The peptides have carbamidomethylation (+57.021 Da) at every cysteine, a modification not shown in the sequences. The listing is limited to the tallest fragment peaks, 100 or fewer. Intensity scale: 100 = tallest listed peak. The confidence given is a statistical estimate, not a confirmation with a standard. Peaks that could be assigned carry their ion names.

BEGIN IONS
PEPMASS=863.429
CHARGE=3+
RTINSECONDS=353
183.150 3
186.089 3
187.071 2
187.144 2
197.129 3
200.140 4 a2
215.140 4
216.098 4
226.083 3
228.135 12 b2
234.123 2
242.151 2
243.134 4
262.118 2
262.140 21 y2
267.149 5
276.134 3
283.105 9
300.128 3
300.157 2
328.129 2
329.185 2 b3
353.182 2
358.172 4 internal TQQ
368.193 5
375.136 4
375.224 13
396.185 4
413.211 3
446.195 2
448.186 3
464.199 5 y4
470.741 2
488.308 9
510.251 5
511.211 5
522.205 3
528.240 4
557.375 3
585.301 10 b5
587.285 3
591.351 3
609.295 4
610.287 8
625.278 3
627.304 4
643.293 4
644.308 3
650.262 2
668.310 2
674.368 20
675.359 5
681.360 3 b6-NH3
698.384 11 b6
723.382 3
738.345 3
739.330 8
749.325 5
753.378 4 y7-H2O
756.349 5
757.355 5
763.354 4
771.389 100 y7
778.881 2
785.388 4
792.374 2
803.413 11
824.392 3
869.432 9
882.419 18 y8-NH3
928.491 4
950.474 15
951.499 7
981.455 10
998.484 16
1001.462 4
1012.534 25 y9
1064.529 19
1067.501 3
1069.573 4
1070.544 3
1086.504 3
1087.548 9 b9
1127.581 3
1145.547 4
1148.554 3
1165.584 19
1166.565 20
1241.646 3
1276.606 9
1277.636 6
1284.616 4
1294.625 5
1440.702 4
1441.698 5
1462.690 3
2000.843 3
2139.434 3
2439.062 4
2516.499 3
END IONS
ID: INTQQIQNFM(ox)ENVIQPPISDDK (0.90)
Theoretical neutral mass: 2587.2588 Da
Explained intensity: 34%
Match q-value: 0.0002
Protein: Cytotoxin associated protein A (cagA, A0A286P1A4)
Protein positions: 134-155
Observed mass: 2587.265 Da
Stretches of unproven order: I1-N2, Q7-F9, M10-V13, I14-Q15, P16-I18, S19-D20, D21-K22

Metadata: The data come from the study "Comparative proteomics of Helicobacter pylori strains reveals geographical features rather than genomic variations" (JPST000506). Recorded for this sample: organism: Helicobacter pylori. The protease used was trypsin.